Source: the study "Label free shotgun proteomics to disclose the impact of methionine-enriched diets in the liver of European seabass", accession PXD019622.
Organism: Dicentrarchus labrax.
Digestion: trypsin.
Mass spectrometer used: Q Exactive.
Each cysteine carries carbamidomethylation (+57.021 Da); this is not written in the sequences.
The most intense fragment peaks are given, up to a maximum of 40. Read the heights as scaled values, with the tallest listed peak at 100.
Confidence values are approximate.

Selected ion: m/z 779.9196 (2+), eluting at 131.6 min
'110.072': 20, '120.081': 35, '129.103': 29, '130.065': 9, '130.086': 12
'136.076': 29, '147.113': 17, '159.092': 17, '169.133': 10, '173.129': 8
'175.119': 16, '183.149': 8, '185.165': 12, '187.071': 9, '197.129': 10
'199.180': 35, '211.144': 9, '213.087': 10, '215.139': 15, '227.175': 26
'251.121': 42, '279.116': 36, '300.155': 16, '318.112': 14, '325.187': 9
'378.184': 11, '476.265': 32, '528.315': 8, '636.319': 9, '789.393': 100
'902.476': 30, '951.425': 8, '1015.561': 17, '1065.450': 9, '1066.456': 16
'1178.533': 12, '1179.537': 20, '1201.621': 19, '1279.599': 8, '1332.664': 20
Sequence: LLMGELLPTDGMIR
Reliability: 99%
Theoretical neutral mass: 1557.8259 Da
Mass error: -0.8 ppm
Observed mass: 1557.825 Da
Annotated peaks:
175.12  y1
199.18  a2
227.18  b2
300.16  internal-GEL
318.11  internal-MGE
476.27  y4
789.39  y7
902.48  y8
1015.56  y9
1201.62  y11
1332.66  y12